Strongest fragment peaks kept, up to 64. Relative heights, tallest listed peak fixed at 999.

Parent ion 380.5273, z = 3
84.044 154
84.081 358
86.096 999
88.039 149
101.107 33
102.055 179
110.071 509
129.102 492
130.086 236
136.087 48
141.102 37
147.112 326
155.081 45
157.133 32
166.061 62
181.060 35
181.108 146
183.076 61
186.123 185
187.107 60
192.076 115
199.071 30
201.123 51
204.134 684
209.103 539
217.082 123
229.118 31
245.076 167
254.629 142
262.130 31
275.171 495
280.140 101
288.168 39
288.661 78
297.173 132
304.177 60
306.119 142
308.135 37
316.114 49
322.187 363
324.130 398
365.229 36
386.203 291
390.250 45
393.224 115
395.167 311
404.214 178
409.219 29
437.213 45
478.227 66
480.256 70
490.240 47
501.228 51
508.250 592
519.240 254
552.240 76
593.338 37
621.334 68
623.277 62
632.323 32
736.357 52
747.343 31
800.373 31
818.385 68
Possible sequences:
  LAHADIDEAGK, probability 0.99
PTMs: none; Molecular formula: C48H78N14O18; Theoretical neutral mass: 1138.5619 Da; Share of listed intensity explained: 90%; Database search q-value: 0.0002; Neutral mass: 1138.560 Da; Peptide ends: one end was not made by the enzyme; Stretches of unproven order: L1-A2
Fragment matches: 86.096 = L/I immonium, 204.134 = y2+, 508.250 = b5+, 209.103 = int. AH, 110.071 = H immonium, 275.171 = y3+, 129.102 = y1-H2O+, 324.130 = int. HAD, 322.187 = b3+, 84.081 = K-NH3 immonium, 147.112 = y1+, 395.167 = int. AHAD, 386.203 = y4-H2O+, 519.240 = y5+, 130.086 = y1-NH3+, 186.123 = y2-H2O+, 102.055 = E immonium, 404.214 = y4+, 245.076 = int. DE, 84.044 = E-H2O immonium, 88.039 = D immonium, 181.108 = int. AH-CO, 254.629 = b5++, 217.082 = int. DE-CO, 393.224 = b4+, 280.140 = int. AHA, 480.256 = a5+, 621.334 = b6+, 818.385 = y8+, 478.227 = y9++, 187.107 = y2-NH3+, 304.177 = b3-H2O+, 736.357 = b7+, 201.123 = int. DI-CO, 501.228 = y5-H2O+, 316.114 = int. DEA, 490.240 = b5-H2O+, 437.213 = int. HADI, 593.338 = a6+, 365.229 = a4+, 101.107 = K immonium, 157.133 = a2+, 632.323 = y6+, 800.373 = y8-H2O+, 747.343 = y7+, 229.118 = int. DI

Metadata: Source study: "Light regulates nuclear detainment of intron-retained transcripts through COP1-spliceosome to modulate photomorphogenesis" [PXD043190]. The sample was prepared from Arabidopsis thaliana. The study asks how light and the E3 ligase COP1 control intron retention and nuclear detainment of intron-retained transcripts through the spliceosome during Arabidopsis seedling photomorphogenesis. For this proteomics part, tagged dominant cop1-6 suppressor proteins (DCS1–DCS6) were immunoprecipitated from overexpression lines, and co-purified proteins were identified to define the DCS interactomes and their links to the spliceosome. Recorded for this sample: genotype: DCS2 overexpression (YFP tag); treatment: immunoprecipitation bait DCS2 (YFP tag). Protein cleavage by trypsin. Instrument and fragmentation method: Orbitrap Fusion, HCD.